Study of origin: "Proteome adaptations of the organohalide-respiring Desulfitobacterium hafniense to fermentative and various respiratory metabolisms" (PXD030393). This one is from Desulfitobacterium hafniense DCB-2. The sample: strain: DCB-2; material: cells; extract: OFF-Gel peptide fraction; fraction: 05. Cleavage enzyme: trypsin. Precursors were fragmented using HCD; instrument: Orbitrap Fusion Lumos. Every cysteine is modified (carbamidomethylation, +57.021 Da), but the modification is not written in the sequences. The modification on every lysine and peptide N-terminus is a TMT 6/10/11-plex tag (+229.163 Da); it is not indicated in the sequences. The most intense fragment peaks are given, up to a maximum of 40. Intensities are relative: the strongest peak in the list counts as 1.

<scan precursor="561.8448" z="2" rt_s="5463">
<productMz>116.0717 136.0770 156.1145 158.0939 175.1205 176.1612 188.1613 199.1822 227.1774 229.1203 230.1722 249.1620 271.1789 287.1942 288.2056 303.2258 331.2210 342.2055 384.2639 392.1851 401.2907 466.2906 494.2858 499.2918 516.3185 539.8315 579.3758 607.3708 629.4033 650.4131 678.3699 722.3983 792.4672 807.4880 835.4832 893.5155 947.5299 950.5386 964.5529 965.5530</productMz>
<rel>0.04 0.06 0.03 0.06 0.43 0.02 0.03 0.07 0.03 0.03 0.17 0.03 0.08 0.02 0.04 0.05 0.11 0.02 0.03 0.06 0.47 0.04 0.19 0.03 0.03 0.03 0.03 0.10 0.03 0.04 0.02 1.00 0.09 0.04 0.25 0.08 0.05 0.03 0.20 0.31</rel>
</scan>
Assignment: TYIDLIR, secure
Chemical formula: C49[13C]4H88N11[15N]O14
Mass error: +9.2 ppm
Share of listed intensity explained: 79%
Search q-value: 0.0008
From protein: Precorrin-3B C17-methyltransferase (Dhaf_1300, B8G238)
Location: 45-51
Fragment assignments: y1 +R 175.1205 | y2 +I 288.2056 | y3 +L 401.2907 | y4 +D 516.3185 | y5 +I 629.4033 | y6 +Y 792.4672 | b1 +T 331.2210 | b2 +Y 494.2858 | b3 +I 607.3708 | b4 +D 722.3983 | b5 +L 835.4832 | y1-NH3 158.0939 | y2-NH3 271.1789 | y3-NH3 384.2639 | y4-NH3 499.2918 | a1 303.2258 | a2 466.2906 | a3 579.3758 | a5 807.4880 | LI-CO internal 199.1822 | LI internal 227.1774 | ID internal 229.1203 | IDL internal 342.2055 | YID internal 392.1851 | imm(Y) 136.0770 | tag ion 230.1722